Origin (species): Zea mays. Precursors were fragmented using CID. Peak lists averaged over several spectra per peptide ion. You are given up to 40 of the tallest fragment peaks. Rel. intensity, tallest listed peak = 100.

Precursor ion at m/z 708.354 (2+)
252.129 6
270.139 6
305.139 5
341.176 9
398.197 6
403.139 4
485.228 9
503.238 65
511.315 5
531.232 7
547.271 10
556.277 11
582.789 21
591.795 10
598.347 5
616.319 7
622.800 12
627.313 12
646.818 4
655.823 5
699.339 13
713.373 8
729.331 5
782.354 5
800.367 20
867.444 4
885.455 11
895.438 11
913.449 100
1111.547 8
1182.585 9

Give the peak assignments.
[(252.129, "int(PTA-H2O)"), (270.139, "int(PTA)"), (305.139, "y4+"), (341.176, "int(PTAA)"), (398.197, "int(PTAAG)"), (403.139, "b4+"), (485.228, "y6-H2O+"), (503.238, "y6+"), (531.232, "b5+"), (547.271, "b11-H2O++"), (556.277, "b11++"), (582.789, "b12-H2O++"), (591.795, "b12++"), (616.319, "y7+"), (627.313, "b13++"), (646.818, "b14-H2O++"), (655.823, "b14++"), (699.339, "prec-H2O++"), (729.331, "b7+"), (782.354, "b8-H2O+"), (800.367, "b8+"), (867.444, "y10-H2O+"), (885.455, "y10+"), (895.438, "b9-H2O+"), (913.449, "b9+"), (1111.547, "b11+"), (1182.585, "b12+")]

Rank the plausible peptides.
- AEDSKPTAIPTAAGS	0.99